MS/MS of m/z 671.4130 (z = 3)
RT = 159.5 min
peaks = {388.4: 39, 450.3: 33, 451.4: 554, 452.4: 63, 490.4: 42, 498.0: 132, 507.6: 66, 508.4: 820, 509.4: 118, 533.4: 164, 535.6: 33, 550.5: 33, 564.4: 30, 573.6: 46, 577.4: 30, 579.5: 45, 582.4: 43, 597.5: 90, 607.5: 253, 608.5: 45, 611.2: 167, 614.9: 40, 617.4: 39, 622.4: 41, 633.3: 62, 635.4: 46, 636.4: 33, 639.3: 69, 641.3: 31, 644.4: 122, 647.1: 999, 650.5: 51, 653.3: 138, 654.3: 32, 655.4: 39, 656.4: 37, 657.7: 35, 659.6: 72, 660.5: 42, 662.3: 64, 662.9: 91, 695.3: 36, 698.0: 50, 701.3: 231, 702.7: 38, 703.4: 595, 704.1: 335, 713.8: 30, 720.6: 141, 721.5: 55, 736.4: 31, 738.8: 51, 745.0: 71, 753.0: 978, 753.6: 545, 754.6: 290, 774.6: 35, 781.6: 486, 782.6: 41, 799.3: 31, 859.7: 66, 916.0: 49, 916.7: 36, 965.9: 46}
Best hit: [TMTpro]-NVVMFVAQVLVGK[TMTpro], 0.99
Theoretical neutral mass: 2011.2149 Da; Bond coverage: 8 of 12; Source protein: Zinc finger CCCH-type antiviral protein 1 (ZC3HAV1, Q7Z2W4); Location: 837-849
Explained peaks: 647.1: b9 2+ | 753.0: b11 2+ | 508.4: y2 | 703.4: b10 2+ | 451.4: y1 | 781.6: b12 2+ | 607.5: y3 | 533.4: b7 2+ | 720.6: y4 | 498.0: b6 2+ | 509.4: y2 M+1 | 597.5: b8 2+ | 452.4: y1 M+1 | 721.5: y4 M+1 | 608.5: y3 M+1 | 617.4: b3

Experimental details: The analysed material came from Homo sapiens. Proteins were subjected to digestion with trypsin. Spectra from Orbitrap Fusion Lumos, fragmentation method CID. Fragments were measured at unit resolution, so match them within 0.5 m/z.